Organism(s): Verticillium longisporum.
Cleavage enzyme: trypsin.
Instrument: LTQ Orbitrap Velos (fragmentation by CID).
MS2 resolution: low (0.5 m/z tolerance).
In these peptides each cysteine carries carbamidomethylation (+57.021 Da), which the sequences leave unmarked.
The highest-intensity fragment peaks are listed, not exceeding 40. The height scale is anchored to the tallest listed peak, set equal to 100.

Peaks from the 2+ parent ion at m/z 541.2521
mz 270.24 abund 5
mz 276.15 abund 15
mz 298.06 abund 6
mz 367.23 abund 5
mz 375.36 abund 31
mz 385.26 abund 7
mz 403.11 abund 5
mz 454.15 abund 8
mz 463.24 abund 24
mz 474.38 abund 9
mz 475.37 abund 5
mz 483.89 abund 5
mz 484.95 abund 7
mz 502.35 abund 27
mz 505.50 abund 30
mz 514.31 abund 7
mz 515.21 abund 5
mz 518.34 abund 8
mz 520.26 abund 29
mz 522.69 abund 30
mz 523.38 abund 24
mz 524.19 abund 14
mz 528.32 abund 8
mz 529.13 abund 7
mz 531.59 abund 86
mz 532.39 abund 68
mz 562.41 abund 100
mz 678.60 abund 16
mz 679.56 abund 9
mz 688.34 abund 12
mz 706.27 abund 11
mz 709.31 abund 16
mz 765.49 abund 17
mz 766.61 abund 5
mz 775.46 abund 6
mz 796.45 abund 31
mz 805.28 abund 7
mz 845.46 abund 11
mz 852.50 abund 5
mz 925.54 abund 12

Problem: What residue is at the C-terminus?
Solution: Lysine (K)

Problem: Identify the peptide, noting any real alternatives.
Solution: GVESFPGTCK
Probability correct: 99%
Other candidates: none close

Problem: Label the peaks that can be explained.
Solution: 562.41 = y5; 709.31 = y6 +F; 796.45 = y7 +S; 925.54 = y8 +E; 463.24 = y8²⁺; 520.26 = b5; 775.46 = b8 +PGT; 502.35 = b5-H2O

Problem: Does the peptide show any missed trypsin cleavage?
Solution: Zero.

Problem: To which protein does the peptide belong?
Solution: Uncharacterized protein (BN1708_009907, A0A0G4KM78), residues 11 to 20 (other genes whose proteins hold it: 2).